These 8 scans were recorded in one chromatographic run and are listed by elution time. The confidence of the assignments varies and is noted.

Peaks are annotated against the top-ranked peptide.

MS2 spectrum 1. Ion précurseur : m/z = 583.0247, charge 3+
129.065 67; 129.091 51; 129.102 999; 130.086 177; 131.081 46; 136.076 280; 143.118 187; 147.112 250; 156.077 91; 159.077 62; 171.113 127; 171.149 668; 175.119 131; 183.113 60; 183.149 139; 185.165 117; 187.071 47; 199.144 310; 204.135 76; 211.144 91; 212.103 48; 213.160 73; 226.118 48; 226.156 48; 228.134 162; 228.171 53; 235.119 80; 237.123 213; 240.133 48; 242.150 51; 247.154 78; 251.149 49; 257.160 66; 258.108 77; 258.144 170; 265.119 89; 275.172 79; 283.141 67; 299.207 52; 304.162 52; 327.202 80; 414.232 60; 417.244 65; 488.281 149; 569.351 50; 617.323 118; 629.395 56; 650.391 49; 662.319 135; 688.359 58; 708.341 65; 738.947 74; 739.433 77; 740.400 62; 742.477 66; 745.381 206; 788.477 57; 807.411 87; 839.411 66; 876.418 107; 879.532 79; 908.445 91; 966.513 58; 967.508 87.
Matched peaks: 129.102 [y1-H2O+]; 130.086 [y1-NH3+]; 147.112 [y1+]; 211.144 [b2-NH3+]; 228.171 [b2+]; 257.160 [y2-H2O+]; 258.144 [y2-NH3+]; 275.172 [y2+]; 629.395 [y5+]; 742.477 [y6+]; 879.532 [y7+]
Suggested sequence: KVIEK[Carbamyl]VQHIQLLQK 20% / K[Carbamyl]VIEKVQHIQLLQK 15%
The peaks do not settle the modification site.

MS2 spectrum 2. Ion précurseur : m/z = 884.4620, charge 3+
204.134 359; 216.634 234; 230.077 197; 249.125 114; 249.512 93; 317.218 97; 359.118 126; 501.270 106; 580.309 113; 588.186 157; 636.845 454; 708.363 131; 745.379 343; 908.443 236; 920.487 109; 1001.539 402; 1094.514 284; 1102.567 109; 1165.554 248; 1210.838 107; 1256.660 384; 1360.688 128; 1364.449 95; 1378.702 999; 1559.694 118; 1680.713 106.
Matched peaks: 204.134 [y2+]; 249.125 [b2+]; 317.218 [y3+]; 636.845 [y11++]; 745.379 [b13-H2O++]; 1378.702 [b12+]
Suggested sequence: TFAHYATFRLLGEVDHYQLALGK selected as M+1 25%

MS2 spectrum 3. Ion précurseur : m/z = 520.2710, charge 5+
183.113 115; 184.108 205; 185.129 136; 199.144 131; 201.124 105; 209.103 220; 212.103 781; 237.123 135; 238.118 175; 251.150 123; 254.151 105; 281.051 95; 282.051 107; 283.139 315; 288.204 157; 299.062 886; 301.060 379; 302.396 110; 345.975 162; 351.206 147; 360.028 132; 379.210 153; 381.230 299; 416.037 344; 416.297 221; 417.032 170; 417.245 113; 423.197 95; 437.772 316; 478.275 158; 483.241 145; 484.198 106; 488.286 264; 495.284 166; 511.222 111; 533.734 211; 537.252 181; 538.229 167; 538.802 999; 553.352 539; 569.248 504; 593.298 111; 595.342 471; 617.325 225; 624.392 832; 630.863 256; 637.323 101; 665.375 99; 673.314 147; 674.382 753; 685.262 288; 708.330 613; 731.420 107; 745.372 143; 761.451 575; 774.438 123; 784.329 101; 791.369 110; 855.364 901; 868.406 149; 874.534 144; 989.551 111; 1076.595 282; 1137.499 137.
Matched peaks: 183.113 [internal LS-H2O]; 184.108 [internal PN-CO]; 185.129 [internal AL]; 201.124 [internal LS]; 209.103 [internal AH]; 212.103 [internal PN]; 251.150 [internal LH]; 283.139 [internal PNA]; 288.204 [y2+]; 379.210 [b4+]; 381.230 [y6++]; 416.297 [y3+]; 423.197 [internal AHVD]; 437.772 [y7++]; 478.275 [b5+]; 495.284 [y8++]; 533.734 [b10++]; 538.802 [y9++]; 553.352 [y4+]; 569.248 [b11++]; 593.298 [b6+]; 595.342 [y10++]; 624.392 [y5+]; 630.863 [y11++]; 665.375 [y12-H2O++]; 674.382 [y12++]; 708.330 [b7+]; 761.451 [y6+]; 791.369 [b8-CH4SO+]; 855.364 [b8+]; 874.534 [y7+]; 989.551 [y8+]; 1076.595 [y9+]; 1137.499 [b11+]
Suggested sequence: AVAHVDDM[Oxidation]PNALSALSDLHAHKLR 99%
Calculated mass: 2596.3180 Da; Explained intensity: 67%; From protein: Hemoglobin subunit alpha (HBA1, P69905); Taxon: Homo sapiens; Residues the ladder does not order: A1-H4, P9-N10, L23-R24

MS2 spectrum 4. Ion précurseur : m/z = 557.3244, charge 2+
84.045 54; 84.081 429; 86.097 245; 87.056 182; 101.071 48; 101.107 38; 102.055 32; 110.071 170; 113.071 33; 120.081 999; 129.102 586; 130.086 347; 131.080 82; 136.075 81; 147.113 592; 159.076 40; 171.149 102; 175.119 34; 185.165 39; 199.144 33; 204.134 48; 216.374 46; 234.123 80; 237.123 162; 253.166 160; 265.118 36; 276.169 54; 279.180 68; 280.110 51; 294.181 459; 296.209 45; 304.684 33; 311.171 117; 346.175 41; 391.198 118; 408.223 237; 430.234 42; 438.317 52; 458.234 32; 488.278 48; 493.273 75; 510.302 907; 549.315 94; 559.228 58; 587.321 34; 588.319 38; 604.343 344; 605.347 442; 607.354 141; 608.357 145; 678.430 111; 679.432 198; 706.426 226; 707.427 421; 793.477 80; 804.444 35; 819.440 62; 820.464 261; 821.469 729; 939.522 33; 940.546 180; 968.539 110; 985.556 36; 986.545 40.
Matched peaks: 84.081 [K-NH3 immonium]; 86.097 [L/I immonium]; 87.056 [N immonium]; 101.107 [K immonium]; 120.081 [F immonium]; 129.102 [y1-H2O+]; 130.086 [y1-NH3+]; 147.113 [y1+]; 276.169 [y2-H2O+]; 279.180 [b2-NH3+]; 294.181 [y2+]; 296.209 [b2+]; 311.171 [internal PVN]; 391.198 [y3-NH3+]; 408.223 [y3+]; 493.273 [b4-NH3+]; 510.302 [b4+]; 587.321 [y5-NH3+]; 604.343 [y5+]; 607.354 [b5+]; 678.430 [a6+]; 706.426 [b6+]; 820.464 [b7+]
Suggested sequence: [Delta:H(2)C(2)]-LRVDPVNFK 90%
Calculated mass: 1112.6342 Da; Explained intensity: 61%; Residues the ladder does not order: L1-R2, V3-D4

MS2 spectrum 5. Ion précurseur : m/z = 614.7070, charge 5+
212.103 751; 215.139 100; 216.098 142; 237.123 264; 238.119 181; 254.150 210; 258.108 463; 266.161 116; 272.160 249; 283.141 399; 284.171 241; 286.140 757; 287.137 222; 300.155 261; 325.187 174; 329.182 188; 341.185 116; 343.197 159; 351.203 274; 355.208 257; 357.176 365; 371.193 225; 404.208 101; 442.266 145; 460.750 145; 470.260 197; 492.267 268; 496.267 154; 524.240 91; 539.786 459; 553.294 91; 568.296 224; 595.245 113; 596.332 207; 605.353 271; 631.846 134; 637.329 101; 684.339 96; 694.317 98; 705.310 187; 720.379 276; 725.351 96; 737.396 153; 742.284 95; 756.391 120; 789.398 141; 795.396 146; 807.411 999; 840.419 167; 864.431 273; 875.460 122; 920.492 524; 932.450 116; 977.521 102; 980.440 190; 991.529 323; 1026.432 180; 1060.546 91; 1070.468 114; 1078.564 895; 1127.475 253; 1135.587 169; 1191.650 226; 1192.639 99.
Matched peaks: 212.103 [internal PN]; 215.139 [internal LT]; 216.098 [internal TN]; 254.150 [internal ALS-H2O]; 258.108 [internal ADA]; 266.161 [y2-H2O+]; 272.160 [internal ALS]; 283.141 [internal PNA]; 284.171 [y2+]; 286.140 [b3+]; 287.137 [internal TNA]; 300.155 [internal DAL]; 329.182 [a4+]; 343.197 [internal ALSA]; 355.208 [y3+]; 357.176 [b4+]; 371.193 [internal ADAL]; 404.208 [y7++]; 442.266 [a5+]; 460.750 [y8++]; 470.260 [b5+]; 492.267 [y4+]; 496.267 [y9++]; 539.786 [y10++]; 553.294 [b6-H2O+]; 596.332 [y11++]; 605.353 [y5+]; 631.846 [y12++]; 720.379 [y6+]; 725.351 [b14++]; 737.396 [y14++]; 756.391 [b8+]; 789.398 [y7-H2O+]; 807.411 [y7+]; 920.492 [y8+]; 991.529 [y9+]; 1060.546 [y10-H2O+]; 1078.564 [y10+]; 1191.650 [y11+]
Suggested sequence: VADALTNAVAH[Carbamidomethyl]VDDM[Oxidation]PNALSALSDLHAHK 45% / VADALTNAVAHVD[Carbamidomethyl]DM[Oxidation]PNALSALSDLHAHK 10% / VADALTNAVAHVDD[Carbamidomethyl]M[Oxidation]PNALSALSDLHAHK 10%
The peaks do not settle the modification site.

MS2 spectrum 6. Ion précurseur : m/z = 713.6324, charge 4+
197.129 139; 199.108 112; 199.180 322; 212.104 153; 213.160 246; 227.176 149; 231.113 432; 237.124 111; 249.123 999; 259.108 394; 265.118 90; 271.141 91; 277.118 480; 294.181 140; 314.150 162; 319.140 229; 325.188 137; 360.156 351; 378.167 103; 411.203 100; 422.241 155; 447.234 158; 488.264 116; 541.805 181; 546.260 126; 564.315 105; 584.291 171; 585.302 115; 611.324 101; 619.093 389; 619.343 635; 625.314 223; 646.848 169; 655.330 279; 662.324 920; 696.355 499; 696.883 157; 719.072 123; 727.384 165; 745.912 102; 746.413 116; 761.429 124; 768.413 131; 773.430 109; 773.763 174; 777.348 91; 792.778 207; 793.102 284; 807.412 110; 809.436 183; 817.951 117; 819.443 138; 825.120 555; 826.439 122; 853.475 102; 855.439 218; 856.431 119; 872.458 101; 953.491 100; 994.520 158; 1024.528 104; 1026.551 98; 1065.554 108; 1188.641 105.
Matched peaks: nothing assigned
Suggested sequence: unidentified

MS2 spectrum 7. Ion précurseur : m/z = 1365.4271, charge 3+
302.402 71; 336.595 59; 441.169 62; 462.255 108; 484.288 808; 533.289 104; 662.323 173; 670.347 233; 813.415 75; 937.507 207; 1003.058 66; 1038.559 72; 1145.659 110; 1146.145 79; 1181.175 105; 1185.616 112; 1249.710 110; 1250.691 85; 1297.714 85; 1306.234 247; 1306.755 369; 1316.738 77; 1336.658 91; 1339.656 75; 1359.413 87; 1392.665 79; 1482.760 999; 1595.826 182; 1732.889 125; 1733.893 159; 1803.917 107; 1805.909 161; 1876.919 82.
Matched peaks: 462.255 [y4+]; 484.288 [b4+]; 533.289 [y5+]; 670.347 [y6+]; 937.507 [y9+]; 1003.058 [b17++]; 1038.559 [y10+]; 1145.659 [b20++]; 1181.175 [b21++]; 1185.616 [y11+]; 1249.710 [b22++]; 1297.714 [b23-NH3++]; 1306.234 [b23++]; 1359.413 [prec-NH3+++]; 1482.760 [y14+]; 1595.826 [y15+]; 1732.889 [y16+]; 1733.893 [y16+ isotope]; 1803.917 [y17+]
Suggested sequence: LRVDPVNFKLLSHC[Carbamidomethyl]LLVTLAAHLPAEFTPAVHASLDK selected as M+1 90%
Calculated mass: 4092.2347 Da; Explained intensity: 72%; From protein: Hemoglobin subunit alpha (HBA1, P69905); Taxon: Homo sapiens; Residues the ladder does not order: L1-D4, P5-V17, T18-A20, P24-E26, P29-V31, S34-K37

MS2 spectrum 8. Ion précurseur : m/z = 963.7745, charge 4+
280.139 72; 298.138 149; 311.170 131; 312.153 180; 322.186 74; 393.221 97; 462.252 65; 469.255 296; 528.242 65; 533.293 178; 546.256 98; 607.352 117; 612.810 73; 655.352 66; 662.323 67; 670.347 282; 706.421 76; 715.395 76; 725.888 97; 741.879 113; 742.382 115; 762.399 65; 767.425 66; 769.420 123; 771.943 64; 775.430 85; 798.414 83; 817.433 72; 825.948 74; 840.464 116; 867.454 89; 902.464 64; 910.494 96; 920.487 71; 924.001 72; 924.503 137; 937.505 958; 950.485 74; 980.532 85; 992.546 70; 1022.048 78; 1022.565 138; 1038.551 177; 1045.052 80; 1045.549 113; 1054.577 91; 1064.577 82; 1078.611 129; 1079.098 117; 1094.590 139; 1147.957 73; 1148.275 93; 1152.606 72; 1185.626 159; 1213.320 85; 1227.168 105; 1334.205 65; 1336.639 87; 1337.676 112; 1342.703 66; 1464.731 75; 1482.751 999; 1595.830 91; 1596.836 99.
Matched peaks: 280.139 [internal AAH]; 298.138 [internal PAE]; 311.170 [internal PVN]; 312.153 [b3+]; 322.186 [internal AHL]; 393.221 [internal LAAH]; 462.252 [y4+]; 469.255 [y9++]; 533.293 [y5+]; 546.256 [internal PAEFT]; 670.347 [y6+]; 741.879 [y14++]; 742.382 [y14++ isotope]; 769.420 [y7+]; 798.414 [y15++]; 840.464 [y8+]; 902.464 [y17++]; 920.487 [y9-NH3+]; 924.001 [b16-H2O++]; 924.503 [b16-H2O++ isotope]; 937.505 [y9+]; 980.532 [b17-H2O++]; 1038.551 [y10+]; 1045.052 [y20++]; 1045.549 [y20++ isotope]; 1054.577 [b9+]; 1094.590 [y21++]; 1147.957 [y31+++]; 1185.626 [y11+]; 1213.320 [y33+++]; 1334.205 [b24++]; 1464.731 [y14-H2O+]; 1482.751 [y14+]; 1595.830 [y15+]; 1596.836 [y15+ isotope]
Suggested sequence: VDPVNFK[Formyl]LLSHC[Carbamidomethyl]LLVTLAAHLPAEFTPAVHASLDK 50% / VDPVNFKLLS[Formyl]HC[Carbamidomethyl]LLVTLAAHLPAEFTPAVHASLDK 25% / [Formyl]-VDPVNFKLLSHC[Carbamidomethyl]LLVTLAAHLPAEFTPAVHASLDK 5%
The peaks do not settle the modification site.

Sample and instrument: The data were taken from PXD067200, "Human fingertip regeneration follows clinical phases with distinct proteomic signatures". Sample origin: Homo sapiens. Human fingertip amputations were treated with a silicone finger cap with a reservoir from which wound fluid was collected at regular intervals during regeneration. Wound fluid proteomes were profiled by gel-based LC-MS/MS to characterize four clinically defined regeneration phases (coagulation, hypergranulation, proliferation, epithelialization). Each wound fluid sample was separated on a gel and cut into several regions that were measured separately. Sample conditions: material: wound fluid; clinical group: fingertip amputation wound; treatment: silicone finger cap. Digested with trypsin. Acquisition instrument: Q Exactive HF.